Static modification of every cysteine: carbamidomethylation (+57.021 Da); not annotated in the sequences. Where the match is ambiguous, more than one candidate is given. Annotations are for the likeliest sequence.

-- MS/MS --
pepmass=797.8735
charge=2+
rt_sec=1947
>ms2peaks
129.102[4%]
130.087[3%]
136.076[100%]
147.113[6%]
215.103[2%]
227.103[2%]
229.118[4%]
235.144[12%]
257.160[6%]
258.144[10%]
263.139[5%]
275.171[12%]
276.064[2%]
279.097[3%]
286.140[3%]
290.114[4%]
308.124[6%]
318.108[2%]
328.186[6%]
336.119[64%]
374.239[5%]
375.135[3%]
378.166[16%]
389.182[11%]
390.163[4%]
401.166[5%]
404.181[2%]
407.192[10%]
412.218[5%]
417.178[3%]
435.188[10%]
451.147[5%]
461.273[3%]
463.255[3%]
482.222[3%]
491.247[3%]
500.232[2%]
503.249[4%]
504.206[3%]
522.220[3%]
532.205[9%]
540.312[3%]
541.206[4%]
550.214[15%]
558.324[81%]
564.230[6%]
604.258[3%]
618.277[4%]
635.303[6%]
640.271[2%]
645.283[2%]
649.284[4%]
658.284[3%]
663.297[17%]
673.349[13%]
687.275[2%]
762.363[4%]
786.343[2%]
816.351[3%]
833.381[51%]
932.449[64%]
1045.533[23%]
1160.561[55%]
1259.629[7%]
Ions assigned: 147.113 [y1] | 275.171 [y2] | 374.239 [y3] | 461.273 [y4] | 558.324 [y5] | 673.349 [y6] | 833.381 [y7] | 932.449 [y8] | 1045.533 [y9] | 1160.561 [y10] | 1259.629 [y11] | 336.119 [b3] | 435.188 [b4] | 550.214 [b5] | 663.297 [b6] | 762.363 [b7] | 129.102 [y1-H2O] | 130.087 [y1-NH3] | 257.160 [y2-H2O] | 258.144 [y2-NH3] | 540.312 [y5-H2O] | 816.351 [y7-NH3] | 318.108 [b3-H2O] | 417.178 [b4-H2O] | 532.205 [b5-H2O] | 645.283 [b6-H2O] | 308.124 [a3] | 407.192 [a4] | 522.220 [a5] | 635.303 [a6] | 215.103 [internal VD] | 229.118 [internal DI] | 235.144 [internal YV-CO] | 263.139 [internal YV] | 276.064 [internal CD] | 279.097 [internal DY] | 328.186 [internal VDI] | 375.135 [internal VCD] | 378.166 [internal DYV] | 412.218 [internal PSVQ] | 491.247 [internal YVDI] | 136.076 [Imm-Y]
Match: GDYVDIVCDPSVQK, very high, 99%
Elemental formula: C68H107N17O25S | Theoretical neutral mass: 1593.7345 Da | Intensity explained: 89% | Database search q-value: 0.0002 | Measured neutral mass: 1593.732 Da

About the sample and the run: The sample is from Toxoplasma gondii RH. The sample: strain: RH Δku80 TATi; material: tachyzoites; treatment: biotin; dose: 150 µM; time: 24 h; medium: ED1 medium in human foreskin fibroblasts; extract: streptavidin pulldown. The protease here was trypsin. The instrument was Q Exactive.